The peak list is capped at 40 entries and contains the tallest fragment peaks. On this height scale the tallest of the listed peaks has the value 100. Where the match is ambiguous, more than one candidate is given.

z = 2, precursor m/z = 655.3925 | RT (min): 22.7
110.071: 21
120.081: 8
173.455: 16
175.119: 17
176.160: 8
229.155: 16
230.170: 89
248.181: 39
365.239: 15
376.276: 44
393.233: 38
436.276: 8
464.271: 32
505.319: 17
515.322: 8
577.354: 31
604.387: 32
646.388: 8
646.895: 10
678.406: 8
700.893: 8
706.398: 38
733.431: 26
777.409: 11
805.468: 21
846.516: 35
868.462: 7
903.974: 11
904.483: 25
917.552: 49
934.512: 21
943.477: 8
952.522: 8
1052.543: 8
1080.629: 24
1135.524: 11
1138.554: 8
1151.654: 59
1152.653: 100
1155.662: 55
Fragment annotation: y1 376.276, y3 604.387, y4 733.431, y5 846.516, y6 917.552, b1 393.233, b2 464.271, b3 577.354, b4 706.398, b6 934.512, a1 365.239, a2 436.276, a4 678.406, precursor-18^2 646.388, cleaved tag 230.170, precursor-18^2 13C 646.895
Candidates, best first:
1) [TMT6plex]-YAIEDLK[TMT6plex] (0.80)
2) [TMT6plex]-YLEAVEK[TMT6plex] (0.15)

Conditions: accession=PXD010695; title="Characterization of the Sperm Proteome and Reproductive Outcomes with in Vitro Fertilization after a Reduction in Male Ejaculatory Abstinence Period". Sampled organism(s): Homo sapiens. The digesting enzyme was trypsin. Instrument used: Orbitrap Fusion. Fragmentation used: HCD.